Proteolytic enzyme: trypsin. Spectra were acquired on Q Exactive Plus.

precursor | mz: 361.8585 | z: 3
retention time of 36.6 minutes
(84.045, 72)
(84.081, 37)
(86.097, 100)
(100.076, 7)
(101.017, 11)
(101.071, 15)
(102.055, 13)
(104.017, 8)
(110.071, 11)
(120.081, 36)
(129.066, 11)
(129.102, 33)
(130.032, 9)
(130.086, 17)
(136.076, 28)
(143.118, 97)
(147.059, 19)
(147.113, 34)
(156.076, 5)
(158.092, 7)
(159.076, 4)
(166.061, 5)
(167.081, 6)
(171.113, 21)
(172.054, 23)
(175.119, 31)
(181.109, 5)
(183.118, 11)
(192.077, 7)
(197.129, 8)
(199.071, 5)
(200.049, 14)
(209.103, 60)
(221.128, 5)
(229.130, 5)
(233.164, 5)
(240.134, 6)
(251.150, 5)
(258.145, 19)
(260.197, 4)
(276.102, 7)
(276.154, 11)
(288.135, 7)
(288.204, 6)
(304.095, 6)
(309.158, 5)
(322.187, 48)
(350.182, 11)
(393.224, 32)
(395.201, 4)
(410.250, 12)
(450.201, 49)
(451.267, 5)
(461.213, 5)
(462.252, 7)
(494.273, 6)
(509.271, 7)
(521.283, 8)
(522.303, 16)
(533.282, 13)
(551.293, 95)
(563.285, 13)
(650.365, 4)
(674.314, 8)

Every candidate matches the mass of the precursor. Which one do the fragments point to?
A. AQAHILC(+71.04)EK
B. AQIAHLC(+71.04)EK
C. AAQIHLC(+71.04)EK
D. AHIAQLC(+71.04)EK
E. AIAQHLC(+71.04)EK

D fits best. Matched fragment ions of the b and y series: 5 for A, 5 for B, 5 for C, 8 for D and 5 for E.

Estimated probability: 90%
Explained peaks: {"y1+": 147.113, "y2+": 276.154, "y3+": 450.201, "y4+": 563.285, "b2+": 209.103, "b3+": 322.187, "b4+": 393.224, "b5+": 521.283, "y1-H2O+": 129.102, "y1-NH3+": 130.086, "y2-H2O+": 258.145, "y5-NH3+": 674.314, "a2+": 181.109, "immonium E-H2O": 84.045, "immonium K-NH3": 84.081, "immonium L/I": 86.097, "immonium Q": 101.071, "immonium E": 102.055, "immonium H": 110.071}